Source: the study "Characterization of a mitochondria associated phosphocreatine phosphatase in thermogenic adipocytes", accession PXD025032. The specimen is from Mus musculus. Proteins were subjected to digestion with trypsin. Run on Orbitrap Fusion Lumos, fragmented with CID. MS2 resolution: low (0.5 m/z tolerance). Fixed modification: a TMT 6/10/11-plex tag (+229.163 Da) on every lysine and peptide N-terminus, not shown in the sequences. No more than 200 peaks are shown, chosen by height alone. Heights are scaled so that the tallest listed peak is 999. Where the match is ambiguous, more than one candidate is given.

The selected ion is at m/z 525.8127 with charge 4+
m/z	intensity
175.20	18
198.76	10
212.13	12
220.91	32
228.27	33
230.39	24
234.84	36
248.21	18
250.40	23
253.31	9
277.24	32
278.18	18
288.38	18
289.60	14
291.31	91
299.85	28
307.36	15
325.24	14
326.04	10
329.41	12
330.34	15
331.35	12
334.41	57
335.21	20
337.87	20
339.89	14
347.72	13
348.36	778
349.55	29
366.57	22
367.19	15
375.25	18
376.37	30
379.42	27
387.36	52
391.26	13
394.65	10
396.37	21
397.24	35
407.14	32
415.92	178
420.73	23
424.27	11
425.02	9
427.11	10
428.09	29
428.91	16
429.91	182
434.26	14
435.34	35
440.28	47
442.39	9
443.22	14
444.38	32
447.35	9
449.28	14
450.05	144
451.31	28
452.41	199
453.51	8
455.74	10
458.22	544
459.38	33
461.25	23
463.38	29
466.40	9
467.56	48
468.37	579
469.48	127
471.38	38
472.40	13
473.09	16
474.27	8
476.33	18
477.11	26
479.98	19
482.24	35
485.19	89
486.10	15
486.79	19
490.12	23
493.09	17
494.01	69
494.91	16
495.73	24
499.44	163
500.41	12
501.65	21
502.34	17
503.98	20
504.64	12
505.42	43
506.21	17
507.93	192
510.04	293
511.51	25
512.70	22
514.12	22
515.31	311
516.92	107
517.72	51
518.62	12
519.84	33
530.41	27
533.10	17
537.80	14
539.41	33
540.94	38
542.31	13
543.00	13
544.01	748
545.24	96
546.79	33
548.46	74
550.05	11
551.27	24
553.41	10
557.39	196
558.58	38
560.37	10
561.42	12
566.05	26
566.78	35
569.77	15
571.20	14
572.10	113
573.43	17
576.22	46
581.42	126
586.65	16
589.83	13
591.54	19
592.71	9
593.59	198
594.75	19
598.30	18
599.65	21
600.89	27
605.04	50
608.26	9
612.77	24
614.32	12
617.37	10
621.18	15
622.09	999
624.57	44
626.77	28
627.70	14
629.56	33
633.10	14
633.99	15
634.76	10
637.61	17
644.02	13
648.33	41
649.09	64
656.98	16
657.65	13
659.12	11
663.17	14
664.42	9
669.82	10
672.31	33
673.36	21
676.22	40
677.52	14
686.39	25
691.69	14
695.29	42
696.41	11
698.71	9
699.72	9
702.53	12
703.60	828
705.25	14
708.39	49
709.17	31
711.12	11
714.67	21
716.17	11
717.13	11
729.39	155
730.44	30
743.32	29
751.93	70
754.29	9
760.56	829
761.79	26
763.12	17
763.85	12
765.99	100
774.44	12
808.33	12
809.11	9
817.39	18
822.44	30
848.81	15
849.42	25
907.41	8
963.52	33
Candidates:
#1 THINYGVKGDVAVIR [secure]
Modifications: only the fixed ones
Elemental formula: C89[13C]8H160N24[15N]2O25
Error: -1.9 ppm
Intensity explained: 59%
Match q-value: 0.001
Species: Mus musculus
Residues the ladder does not order: T1-H2, G9-D10, V13-R15
Peak identities:
622.09 y10^2
760.56 y12^2
703.60 y11^2
348.36 b4^2
544.01 y8^2
468.37 b2
458.22 y4
515.31 b10^3
593.59 y9^2
557.39 y5
507.93 b7^2
429.91 b5^2
729.39 y7
469.48 b2+i
581.42 b3
572.10 b12^3
291.31 b3^2
387.36 y3
558.58 y5+i
459.38 y4+i
730.44 y7+i